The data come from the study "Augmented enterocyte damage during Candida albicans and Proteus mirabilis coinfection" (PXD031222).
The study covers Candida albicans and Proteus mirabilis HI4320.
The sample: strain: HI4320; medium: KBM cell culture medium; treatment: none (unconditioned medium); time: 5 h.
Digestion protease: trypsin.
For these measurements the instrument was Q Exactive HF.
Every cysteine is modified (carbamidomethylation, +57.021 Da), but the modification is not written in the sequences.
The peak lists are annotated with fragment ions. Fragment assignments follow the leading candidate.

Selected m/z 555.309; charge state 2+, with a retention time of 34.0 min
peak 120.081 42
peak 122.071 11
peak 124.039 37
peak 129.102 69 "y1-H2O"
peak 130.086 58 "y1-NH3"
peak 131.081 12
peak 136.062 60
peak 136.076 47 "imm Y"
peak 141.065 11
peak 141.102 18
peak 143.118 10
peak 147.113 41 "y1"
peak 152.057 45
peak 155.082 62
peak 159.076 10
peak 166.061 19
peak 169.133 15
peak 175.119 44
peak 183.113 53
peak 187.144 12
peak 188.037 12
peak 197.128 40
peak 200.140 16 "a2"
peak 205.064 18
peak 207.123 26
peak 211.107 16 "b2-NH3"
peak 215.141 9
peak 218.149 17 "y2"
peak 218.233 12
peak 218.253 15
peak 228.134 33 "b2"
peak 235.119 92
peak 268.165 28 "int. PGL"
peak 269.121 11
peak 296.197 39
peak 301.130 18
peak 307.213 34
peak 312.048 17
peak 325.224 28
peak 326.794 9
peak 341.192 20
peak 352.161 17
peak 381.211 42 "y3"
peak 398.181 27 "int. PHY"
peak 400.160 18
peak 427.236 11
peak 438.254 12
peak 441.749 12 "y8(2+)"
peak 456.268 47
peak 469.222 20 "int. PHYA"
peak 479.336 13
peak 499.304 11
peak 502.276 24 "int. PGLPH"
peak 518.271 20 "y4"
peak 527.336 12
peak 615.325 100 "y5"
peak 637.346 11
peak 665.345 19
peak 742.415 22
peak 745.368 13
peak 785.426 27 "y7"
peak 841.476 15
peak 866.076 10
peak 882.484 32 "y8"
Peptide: INPGLPHYAK, 0.99
PTMs: none
Calculated monoisotopic mass: 1108.6029 Da
Matched intensity: 37%
Bond coverage: 7 of 9
Protein's organism: Proteus mirabilis